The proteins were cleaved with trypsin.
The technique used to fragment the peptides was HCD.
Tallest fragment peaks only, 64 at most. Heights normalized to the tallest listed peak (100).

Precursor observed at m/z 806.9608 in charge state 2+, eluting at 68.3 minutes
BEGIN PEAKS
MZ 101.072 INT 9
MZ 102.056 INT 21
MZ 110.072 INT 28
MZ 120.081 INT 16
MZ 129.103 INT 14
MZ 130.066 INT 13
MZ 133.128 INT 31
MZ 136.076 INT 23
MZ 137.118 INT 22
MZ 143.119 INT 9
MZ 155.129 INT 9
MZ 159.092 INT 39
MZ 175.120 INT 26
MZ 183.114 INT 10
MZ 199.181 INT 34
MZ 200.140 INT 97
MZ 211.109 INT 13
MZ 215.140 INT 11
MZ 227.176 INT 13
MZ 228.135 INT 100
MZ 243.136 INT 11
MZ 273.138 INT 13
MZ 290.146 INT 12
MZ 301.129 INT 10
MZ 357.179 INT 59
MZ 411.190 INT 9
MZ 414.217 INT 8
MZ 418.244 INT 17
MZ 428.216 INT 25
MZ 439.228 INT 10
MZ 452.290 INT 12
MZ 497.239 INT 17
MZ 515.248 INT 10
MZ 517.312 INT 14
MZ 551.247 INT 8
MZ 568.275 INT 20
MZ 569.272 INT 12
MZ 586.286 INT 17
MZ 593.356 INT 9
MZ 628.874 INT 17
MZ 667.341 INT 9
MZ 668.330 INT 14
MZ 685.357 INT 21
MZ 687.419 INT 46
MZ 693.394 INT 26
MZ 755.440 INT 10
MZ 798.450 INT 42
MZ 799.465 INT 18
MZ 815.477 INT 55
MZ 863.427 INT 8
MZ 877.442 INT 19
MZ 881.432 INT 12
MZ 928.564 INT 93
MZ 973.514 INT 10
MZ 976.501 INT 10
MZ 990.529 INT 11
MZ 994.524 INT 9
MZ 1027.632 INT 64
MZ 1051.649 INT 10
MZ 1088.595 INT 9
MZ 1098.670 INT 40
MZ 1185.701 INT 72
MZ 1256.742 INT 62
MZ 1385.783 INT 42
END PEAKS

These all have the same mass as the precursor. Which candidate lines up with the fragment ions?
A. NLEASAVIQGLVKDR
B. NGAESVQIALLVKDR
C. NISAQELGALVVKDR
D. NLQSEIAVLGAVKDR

A. Matched b and y ions stand at 21 for A, 4 for B, 7 for C and 9 for D.

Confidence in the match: 0.99
Fragment ions:
- 101.072: imm Q
- 102.056: imm E
- 175.120: y(1)
- 200.140: a(2)
- 211.109: b(2)-NH3
- 215.140: LE-CO internal
- 228.135: b(2)
- 243.136: LE internal
- 290.146: y(2)
- 357.179: b(3)
- 411.190: b(4)-NH3
- 418.244: y(3)
- 428.216: b(4)
- 497.239: b(5)-H2O
- 515.248: b(5)
- 517.312: y(4)
- 568.275: b(6)-H2O
- 586.286: b(6)
- 593.356: y(11)²⁺
- 628.874: y(12)²⁺
- 667.341: b(7)-H2O
- 668.330: b(7)-NH3
- 685.357: b(7)
- 687.419: y(6)
- 693.394: y(13)²⁺
- 815.477: y(7)
- 928.564: y(8)
- 1027.632: y(9)
- 1098.670: y(10)
- 1185.701: y(11)
- 1256.742: y(12)
- 1385.783: y(13)